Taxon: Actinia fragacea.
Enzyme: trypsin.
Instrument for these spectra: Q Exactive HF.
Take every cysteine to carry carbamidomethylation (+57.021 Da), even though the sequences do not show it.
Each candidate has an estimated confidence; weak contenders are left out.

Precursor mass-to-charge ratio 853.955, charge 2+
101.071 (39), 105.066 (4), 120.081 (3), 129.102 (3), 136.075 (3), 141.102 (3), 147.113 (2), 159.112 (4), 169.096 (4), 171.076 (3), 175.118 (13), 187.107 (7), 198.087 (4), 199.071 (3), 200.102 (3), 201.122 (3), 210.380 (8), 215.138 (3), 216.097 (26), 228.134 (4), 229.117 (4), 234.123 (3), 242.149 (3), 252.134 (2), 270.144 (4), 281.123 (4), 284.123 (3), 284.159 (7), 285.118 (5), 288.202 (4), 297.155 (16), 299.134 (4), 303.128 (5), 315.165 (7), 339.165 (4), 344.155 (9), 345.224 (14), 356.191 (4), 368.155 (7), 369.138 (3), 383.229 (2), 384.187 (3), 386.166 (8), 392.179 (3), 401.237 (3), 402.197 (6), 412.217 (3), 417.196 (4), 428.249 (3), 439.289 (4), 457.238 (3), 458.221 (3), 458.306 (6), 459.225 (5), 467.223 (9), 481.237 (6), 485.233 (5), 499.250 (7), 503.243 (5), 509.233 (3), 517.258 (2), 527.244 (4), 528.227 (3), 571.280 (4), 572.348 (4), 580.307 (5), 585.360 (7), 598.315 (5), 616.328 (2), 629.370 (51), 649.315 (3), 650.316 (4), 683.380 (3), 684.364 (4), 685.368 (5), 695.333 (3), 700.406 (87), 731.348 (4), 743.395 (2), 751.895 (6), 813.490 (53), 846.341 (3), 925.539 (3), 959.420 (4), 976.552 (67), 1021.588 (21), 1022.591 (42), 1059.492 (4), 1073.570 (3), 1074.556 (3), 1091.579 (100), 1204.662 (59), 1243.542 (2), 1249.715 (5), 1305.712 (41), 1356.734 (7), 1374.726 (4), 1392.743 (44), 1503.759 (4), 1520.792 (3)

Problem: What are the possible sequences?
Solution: {"VSQSTLDYIAGNLGLR": "99%"}

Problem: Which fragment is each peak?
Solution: immonium Q at 101.071; immonium Y at 136.075; a2 at 159.112; b2-H2O at 169.096; y1 at 175.118; b2 at 187.107; int SQ-H2O at 198.087; int LD-CO at 201.122; int TL at 215.138; int SQ at 216.097; int NL at 228.134; int LD at 229.117; int IAG at 242.149; int SQS-H2O at 285.118; y2 at 288.202; b3-H2O at 297.155; int SQS at 303.128; b3 at 315.165; y3 at 345.224; int IAGN at 356.191; b4-H2O at 384.187; int LDY at 392.179; b4 at 402.197; int STLD at 417.196; y4 at 458.306; b5-H2O at 485.233; b5 at 503.243; y5 at 572.348; b6-H2O at 598.315; b6 at 616.328; y6 at 629.370; y7-NH3 at 683.380; y7 at 700.406; b7 at 731.348; y14-H2O++ at 751.895; y8 at 813.490; y9 at 976.552; y10-H2O at 1073.570; y10-NH3 at 1074.556; y10 at 1091.579; y11 at 1204.662; y12 at 1305.712; y13-H2O at 1374.726; y13 at 1392.743; y14-NH3 at 1503.759; y14 at 1520.792

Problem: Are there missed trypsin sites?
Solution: The peptide contains none.

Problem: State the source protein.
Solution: beta-N-acetylhexosaminidase (LOC116300351, A0A6P8IF06, Actinia tenebrosa), residues 22 to 37.